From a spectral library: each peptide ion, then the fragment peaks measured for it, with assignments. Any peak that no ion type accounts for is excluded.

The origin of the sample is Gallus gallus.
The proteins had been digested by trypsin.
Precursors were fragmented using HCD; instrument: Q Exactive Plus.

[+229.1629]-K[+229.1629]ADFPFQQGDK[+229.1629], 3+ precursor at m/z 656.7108
101.071,7 (immonium Q)
120.081,9 (immonium F)
230.170,69 (intact tag)
373.185,3 (int. PFQ)
376.275,39 (y(1))
387.249,100 (b(3)++)
393.719,6 (y(5)-H2O++)
460.783,22 (b(4)++)
491.304,6 (y(2))
509.309,19 (b(5)++)
548.318,22 (y(3))
582.846,16 (b(6)++)
646.874,13 (b(7)++)
650.703,5 (precursor-H2O+++)
651.032,11 (precursor-NH3+++)
658.366,4 (y(4)-H2O)
659.353,6 (y(4)-NH3)
676.383,12 (y(4))
710.898,8 (b(8)++)
773.489,24 (b(3))
786.427,3 (y(5)-H2O)
787.416,9 (y(5)-NH3)
804.434,10 (y(5))
892.568,4 (a(4))
920.554,7 (b(4))
951.508,7 (y(6))
1048.564,9 (y(7))
1195.618,5 (y(8))
Certainty: 99%

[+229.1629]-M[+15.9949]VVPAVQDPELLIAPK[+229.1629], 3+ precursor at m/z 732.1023
101.071,3 (immonium Q)
141.102,2 (int. PA-CO)
169.097,4 (int. PA)
185.092,3 (int. DP-CO)
199.107,11 (int. PE-CO)
199.180,2 (int. LL-CO)
213.087,7 (int. DP)
227.102,44 (int. PE)
227.175,4 (int. LL)
228.135,3 (int. VQ)
230.170,28 (intact tag)
237.168,3 (y(2)++)
244.092,11 (int. QD)
324.118,3 (int. DPE-H2O)
340.186,19 (int. PEL)
342.129,16 (int. DPE)
343.161,4 (int. VQD)
376.275,45 (y(1))
377.206,4 (b(1))
396.224,3 (int. PAVQ)
412.274,3 (b(2)-CH4SO)
453.270,4 (int. PELL)
470.187,6 (int. QDPE)
473.327,100 (y(2))
476.273,8 (b(2))
511.343,10 (b(3)-CH4SO)
526.358,4 (y(3)-H2O)
544.364,41 (y(3))
547.340,3 (a(3))
575.342,46 (b(3))
657.447,22 (y(4))
679.430,5 (b(5)-CH4SO)
743.429,24 (b(5))
770.531,11 (y(5))
778.500,5 (b(6)-CH4SO)
842.498,26 (b(6))
906.553,3 (b(7)-CH4SO)
1021.588,10 (b(8)-CH4SO)
1085.583,36 (b(8))
Certainty: 99%

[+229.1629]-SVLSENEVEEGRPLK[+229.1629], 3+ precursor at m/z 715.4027
102.055,14 (immonium E)
112.087,8 (immonium R-NH3)
230.170,100 (intact tag)
317.202,22 (b(1))
373.137,5 (int. ENE)
376.276,44 (y(1))
388.275,7 (a(2))
398.260,8 (b(2)-H2O)
400.272,18 (y(5)++)
416.271,19 (b(2))
464.793,15 (y(6)++)
489.368,7 (y(2))
529.354,18 (b(3))
578.845,18 (y(8)++)
586.416,42 (y(3))
700.400,13 (y(10)++)
709.397,27 (precursor-H2O+++)
745.431,12 (b(5))
779.892,10 (b(12)++)
808.427,18 (y(12)++)
864.967,14 (y(13)++)
914.502,18 (y(14)++)
988.515,24 (b(7))
Certainty: 99%

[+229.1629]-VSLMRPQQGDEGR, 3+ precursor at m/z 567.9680
101.071,4 (immonium Q)
102.055,26 (immonium E)
104.053,9 (immonium M)
112.087,17 (immonium R-NH3)
158.092,22 (y(1)-NH3)
175.119,40 (y(1))
215.113,8 (y(2)-NH3)
230.170,100 (intact tag)
232.139,45 (y(2))
301.242,10 (a(1))
329.237,14 (b(1))
361.182,62 (y(3))
408.749,10 (b(5)++)
416.270,15 (b(2))
435.189,7 (y(8)-NH3++)
443.704,6 (y(8)++)
521.307,5 (b(7)++)
529.354,23 (b(3))
533.229,8 (y(5))
561.966,5 (precursor-H2O+++)
562.290,8 (precursor-NH3+++)
585.332,5 (b(8)++)
613.843,6 (b(9)++)
660.386,8 (b(4))
661.288,10 (y(6))
671.360,87 (b(10)++)
687.328,16 (y(12)++)
735.880,25 (b(11)++)
764.389,17 (b(12)++)
799.465,21 (b(5)-NH3)
886.396,36 (y(8))
1025.474,5 (y(9)-NH3)
1156.522,5 (y(10)-NH3)
Certainty: 99%

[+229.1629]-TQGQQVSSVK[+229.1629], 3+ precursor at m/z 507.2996
101.071,28 (immonium Q)
147.076,7 (int. SS-CO)
158.092,5 (int. QG-CO)
159.112,8 (int. VS-CO)
175.071,4 (int. SS)
186.087,14 (int. QG)
187.107,4 (int. VS)
230.170,32 (intact tag)
238.175,3 (y(2)++)
303.222,3 (a(1))
331.219,24 (b(1))
376.275,79 (y(1))
431.285,4 (a(2))
459.274,38 (b(2))
475.342,35 (y(2))
498.288,4 (b(3)-H2O)
499.270,17 (b(3)-NH3)
516.296,36 (b(3))
562.374,39 (y(3))
616.359,14 (a(4))
631.396,5 (y(4)-H2O)
644.354,59 (b(4))
649.406,100 (y(4))
744.417,13 (a(5))
748.473,17 (y(5))
755.380,4 (b(5)-NH3)
772.413,55 (b(5))
Certainty: 99%

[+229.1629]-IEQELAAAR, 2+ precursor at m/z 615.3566
101.071,5 (immonium Q)
102.055,13 (immonium E)
112.087,14 (immonium R-NH3)
157.107,3 (y(1)-H2O)
158.092,23 (y(1)-NH3)
175.118,80 (y(1))
229.129,8 (y(2)-NH3)
230.169,100 (intact tag)
246.156,3 (y(2))
315.258,22 (a(1))
343.253,33 (b(1))
472.295,9 (b(2))
501.314,14 (y(5))
606.347,9 (precursor-H2O++)
729.395,30 (b(4))
758.412,8 (y(7))
814.485,3 (a(5))
842.476,10 (b(5))
887.455,43 (y(8))
913.517,13 (b(6))
984.556,12 (b(7))
Certainty: 99%